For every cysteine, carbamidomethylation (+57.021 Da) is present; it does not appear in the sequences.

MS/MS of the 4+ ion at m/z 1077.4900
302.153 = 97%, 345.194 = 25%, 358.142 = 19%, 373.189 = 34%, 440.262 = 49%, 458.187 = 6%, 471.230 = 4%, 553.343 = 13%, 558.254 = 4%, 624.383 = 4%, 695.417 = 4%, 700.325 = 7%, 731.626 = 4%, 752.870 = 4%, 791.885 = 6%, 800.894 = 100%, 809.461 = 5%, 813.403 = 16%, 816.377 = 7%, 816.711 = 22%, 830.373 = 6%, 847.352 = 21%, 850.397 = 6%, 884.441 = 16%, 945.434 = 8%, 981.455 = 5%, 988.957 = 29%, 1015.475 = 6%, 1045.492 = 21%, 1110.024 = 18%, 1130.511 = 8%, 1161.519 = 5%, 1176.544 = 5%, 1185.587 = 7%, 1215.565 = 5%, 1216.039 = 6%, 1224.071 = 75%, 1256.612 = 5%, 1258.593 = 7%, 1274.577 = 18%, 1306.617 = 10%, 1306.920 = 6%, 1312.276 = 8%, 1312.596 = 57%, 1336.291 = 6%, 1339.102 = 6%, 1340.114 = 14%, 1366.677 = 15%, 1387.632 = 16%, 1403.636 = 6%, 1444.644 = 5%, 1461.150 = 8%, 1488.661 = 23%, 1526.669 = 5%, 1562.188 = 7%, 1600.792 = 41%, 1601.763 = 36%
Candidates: {"MGLAPSSGEK(+114.04)LAMDQETPMEISSSDPHGDQQENAALPAPR": "90%"}
PTMs: a diglycine remnant of ubiquitin on K10; Molecular formula: C177H284N52O67S3; Calculated mass: 4305.9576 Da; Intensity explained: 66%; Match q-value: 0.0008; Order taken from the database: M1-L3, P5-E9, K10-L11, M13-Q15, P18-M19, S23-D25, P26-H27, G28-E32, P37-R40
Assigned peaks: 440.262 y4, 553.343 y5, 624.383 y6, 695.417 y7, 809.461 y8, 1366.677 y13, 1600.792 y15, 800.894 y15^2+, 945.434 y18^2+, 988.957 y19^2+, 1045.492 y20^2+, 1110.024 y21^2+, 1224.071 y23^2+, 816.377 y23^3+, 1274.577 y24^2+, 1339.102 y25^2+, 1312.276 y36^3+, 302.153 b3, 373.189 b4, 830.373 b9, 1185.587 b11, 1256.612 b12, 791.885 y15-18^2+, 1215.565 y23-17^2+, 345.194 a4, 358.142 int. PME, 458.187 int. PSSGE, 558.254 int. PMEIS, 700.325 int. PSSGEK(+114.04)

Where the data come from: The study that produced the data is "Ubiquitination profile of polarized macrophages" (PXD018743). Sample from Mus musculus. The sample: material: macrophages; treatment: lipopolysaccharide; extract: K-ε-GG ubiquitin remnant peptide enrichment. For digestion, trypsin was used. Measured on Q Exactive (HCD).